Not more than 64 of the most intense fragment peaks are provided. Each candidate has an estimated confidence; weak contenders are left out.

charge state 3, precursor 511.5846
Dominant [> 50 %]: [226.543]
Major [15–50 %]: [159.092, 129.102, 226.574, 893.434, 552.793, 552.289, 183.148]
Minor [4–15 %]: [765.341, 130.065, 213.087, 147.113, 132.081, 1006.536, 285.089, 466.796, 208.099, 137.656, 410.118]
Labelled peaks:
* 129.102 = y1-H2O
* 147.113 = y1
* 159.092 = immonium W
* 552.289 = y9^2
* 552.793 = y9^2 13C
* 765.341 = y6
* 893.434 = y7
* 1006.536 = y8
ID: AGWDPIKDYNPEK
Assignment confidence: 0.90
Modifications: none
Monoisotopic mass: 1531.7307 Da
Matched intensity: 43%
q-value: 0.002
From protein: Polyamine aminopropyltransferase (speE, H9UE58)
Protein positions: 247-259

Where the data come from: The sample comes from Fervidobacterium pennivorans DSM 9078. Sample conditions: strain: DSM 9078; genome: CP003260. Proteolytic enzyme: trypsin. The measurements were made on Orbitrap Exploris 480.